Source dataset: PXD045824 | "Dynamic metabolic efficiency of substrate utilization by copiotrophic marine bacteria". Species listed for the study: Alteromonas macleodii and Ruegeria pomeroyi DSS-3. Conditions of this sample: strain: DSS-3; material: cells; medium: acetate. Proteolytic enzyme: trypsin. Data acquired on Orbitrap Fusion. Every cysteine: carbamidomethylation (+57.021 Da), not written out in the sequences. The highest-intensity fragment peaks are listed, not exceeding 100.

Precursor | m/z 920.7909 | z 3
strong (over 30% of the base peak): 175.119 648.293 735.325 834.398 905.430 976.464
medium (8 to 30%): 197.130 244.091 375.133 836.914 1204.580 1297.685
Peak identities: 175.119 -> y_1+ | 648.293 -> y_6+ | 735.325 -> y_7+ | 834.398 -> y_8+ | 905.430 -> y_9+ | 976.464 -> y_10+ | 1204.580 -> y_12+ | 1297.685 -> b_12+ | 244.091 -> internal-QD | 375.133 -> internal-MQD
Likeliest peptide: KLTALEEELQAAMQDLAAVSGATEDR
Confidence: highly likely, 90%
PTMs: none
Molecular formula: C115H194N32O44S
Precursor mass error: -5.0 ppm
Explained intensity: 95%
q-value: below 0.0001
Source protein: DUF4139 domain-containing protein (SPO3713, Q5LM51)